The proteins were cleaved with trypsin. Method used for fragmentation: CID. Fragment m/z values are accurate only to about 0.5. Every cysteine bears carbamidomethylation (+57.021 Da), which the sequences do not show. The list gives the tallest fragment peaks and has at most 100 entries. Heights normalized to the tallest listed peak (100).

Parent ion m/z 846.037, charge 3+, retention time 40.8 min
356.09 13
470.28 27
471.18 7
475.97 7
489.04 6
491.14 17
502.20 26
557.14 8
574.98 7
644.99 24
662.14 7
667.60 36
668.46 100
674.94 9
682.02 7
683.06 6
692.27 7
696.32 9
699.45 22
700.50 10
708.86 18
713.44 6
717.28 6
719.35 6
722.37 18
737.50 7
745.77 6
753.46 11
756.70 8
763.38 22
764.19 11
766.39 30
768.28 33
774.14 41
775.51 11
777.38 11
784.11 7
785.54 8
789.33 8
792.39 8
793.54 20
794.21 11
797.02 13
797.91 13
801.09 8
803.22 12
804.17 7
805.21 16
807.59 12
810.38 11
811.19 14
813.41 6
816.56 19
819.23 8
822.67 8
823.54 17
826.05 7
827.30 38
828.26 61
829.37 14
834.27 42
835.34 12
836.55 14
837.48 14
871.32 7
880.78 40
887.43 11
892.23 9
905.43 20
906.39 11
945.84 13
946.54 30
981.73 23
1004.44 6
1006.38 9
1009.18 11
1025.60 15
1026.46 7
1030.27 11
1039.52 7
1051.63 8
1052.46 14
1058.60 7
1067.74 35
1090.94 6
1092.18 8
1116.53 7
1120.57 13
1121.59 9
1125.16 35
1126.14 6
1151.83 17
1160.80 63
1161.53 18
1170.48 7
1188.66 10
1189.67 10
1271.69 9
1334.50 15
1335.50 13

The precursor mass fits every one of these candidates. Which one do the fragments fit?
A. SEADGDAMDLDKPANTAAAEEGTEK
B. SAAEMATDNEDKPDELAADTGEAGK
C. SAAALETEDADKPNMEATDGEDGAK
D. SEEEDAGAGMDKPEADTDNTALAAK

Candidate A.

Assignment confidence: 99%
Identified fragments: 557.14 = b6-18; 644.99 = y13^2; 692.27 = y6; 708.86 = y14^2 or b14^2; 763.38 = y7; 764.19 = y7 isotope; 774.14 = y23^3; 777.38 = b8; 816.56 = b16^2; 834.27 = y8; 835.34 = y8 isotope; 880.78 = y17^2; 887.43 = b18^2 or y9-18; 892.23 = b9; 905.43 = y9; 906.39 = y9 isotope; 945.84 = y18^2; 981.73 = y19^2; 1006.38 = y10; 1067.74 = y21^2; 1120.57 = y11; 1121.59 = y11 isotope; 1125.16 = y22^2; 1160.80 = y23^2